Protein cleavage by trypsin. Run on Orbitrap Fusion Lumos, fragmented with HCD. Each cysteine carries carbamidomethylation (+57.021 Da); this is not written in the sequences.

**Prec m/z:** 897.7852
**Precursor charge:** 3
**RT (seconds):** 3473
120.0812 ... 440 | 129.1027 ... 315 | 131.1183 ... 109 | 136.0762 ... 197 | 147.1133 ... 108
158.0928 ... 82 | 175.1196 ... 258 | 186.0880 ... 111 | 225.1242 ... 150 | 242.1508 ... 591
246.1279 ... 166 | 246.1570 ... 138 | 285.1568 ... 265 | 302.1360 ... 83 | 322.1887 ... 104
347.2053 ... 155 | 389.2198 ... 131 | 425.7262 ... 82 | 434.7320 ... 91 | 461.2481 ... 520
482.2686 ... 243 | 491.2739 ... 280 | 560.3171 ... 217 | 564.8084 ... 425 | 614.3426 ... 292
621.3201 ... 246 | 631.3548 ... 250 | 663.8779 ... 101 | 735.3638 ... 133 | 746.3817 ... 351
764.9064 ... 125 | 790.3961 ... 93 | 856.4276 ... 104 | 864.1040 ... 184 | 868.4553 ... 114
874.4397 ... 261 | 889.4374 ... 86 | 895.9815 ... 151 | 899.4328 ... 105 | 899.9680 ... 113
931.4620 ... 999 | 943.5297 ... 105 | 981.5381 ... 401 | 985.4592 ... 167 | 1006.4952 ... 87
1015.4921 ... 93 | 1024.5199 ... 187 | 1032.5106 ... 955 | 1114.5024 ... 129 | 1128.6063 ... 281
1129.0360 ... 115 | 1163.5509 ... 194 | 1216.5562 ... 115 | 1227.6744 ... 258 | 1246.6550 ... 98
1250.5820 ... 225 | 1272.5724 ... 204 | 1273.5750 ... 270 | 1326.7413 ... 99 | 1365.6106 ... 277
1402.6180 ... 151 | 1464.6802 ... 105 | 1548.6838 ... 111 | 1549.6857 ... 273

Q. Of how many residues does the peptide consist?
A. Length: 25 residues.

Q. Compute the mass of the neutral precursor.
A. Take the m/z, subtract 1.00728, multiply what remains by 3, and you get 2690.334 Da.

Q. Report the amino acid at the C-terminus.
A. Arginine, written R.

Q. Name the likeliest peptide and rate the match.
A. NAVKPQETLFVVDSMTGQDAVNTAR (99%)

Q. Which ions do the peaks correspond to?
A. 120.08 -> F immonium | 158.09 -> a2 | 175.12 -> y1 | 186.09 -> b2 | 246.16 -> y2 | 285.16 -> b3 | 302.14 -> int VDS | 347.21 -> y3 | 425.73 -> b8-H2O 2+ | 434.73 -> b8 2+ | 461.25 -> y4 | 482.27 -> b9-H2O 2+ | 491.27 -> b9 2+ | 560.32 -> y5 | 564.81 -> b10 2+ | 614.34 -> b11 2+ | 631.35 -> y6 | 663.88 -> b12 2+ | 746.38 -> y7 | 764.91 -> b14 2+ | 856.43 -> y8-H2O | 868.46 -> b8 | 874.44 -> y8 | 931.46 -> y9 | 981.54 -> b9 | 1015.49 -> y10-NH3 | 1032.51 -> y10 | 1128.61 -> b10 | 1163.55 -> y11 | 1227.67 -> b11 | 1250.58 -> y12 | 1326.74 -> b12 | 1365.61 -> y13 | 1464.68 -> y14

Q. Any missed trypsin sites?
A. No, none.